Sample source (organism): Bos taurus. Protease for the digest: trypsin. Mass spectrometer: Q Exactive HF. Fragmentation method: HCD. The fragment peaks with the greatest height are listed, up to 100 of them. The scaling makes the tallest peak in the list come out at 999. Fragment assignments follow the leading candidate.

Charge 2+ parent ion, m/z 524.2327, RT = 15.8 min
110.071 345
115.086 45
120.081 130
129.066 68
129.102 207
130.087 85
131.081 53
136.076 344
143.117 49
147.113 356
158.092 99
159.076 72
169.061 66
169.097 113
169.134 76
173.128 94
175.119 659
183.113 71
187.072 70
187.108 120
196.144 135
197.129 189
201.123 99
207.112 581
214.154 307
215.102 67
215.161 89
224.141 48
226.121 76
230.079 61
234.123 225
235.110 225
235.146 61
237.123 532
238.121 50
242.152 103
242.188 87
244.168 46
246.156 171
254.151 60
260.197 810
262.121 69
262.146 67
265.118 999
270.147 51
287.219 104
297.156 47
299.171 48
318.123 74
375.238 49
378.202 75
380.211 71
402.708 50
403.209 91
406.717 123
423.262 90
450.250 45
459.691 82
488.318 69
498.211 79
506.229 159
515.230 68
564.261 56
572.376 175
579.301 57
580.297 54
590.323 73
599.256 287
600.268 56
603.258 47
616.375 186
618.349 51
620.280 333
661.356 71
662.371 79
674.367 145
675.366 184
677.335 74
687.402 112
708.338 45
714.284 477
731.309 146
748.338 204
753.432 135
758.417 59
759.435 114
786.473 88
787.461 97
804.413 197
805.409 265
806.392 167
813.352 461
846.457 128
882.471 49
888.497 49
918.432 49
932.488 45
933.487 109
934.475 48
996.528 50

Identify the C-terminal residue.
The residue is arginine (R).

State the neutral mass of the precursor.
Neutral mass: 1046.451 Da; formula: (m/z − 1.00728) × 2.

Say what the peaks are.
175.119 -> y1, 498.211 -> y3, 599.256 -> y4, 714.284 -> y5, 813.352 -> y6, 235.110 -> b2, 158.092 -> y1-NH3, 318.123 -> y2-NH3, 207.112 -> a2, 515.230 -> precursor-H2O++, 136.076 -> immonium Y

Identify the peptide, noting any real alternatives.
AYVDTYC(+57.02)R, probability 98%
Likely also present: VDNDENEHQLSLR, charge 3, m/z 523.58; its peaks: 215.102 -> b2, 488.318 -> y4, 616.375 -> y5, 753.432 -> y6, 882.471 -> y7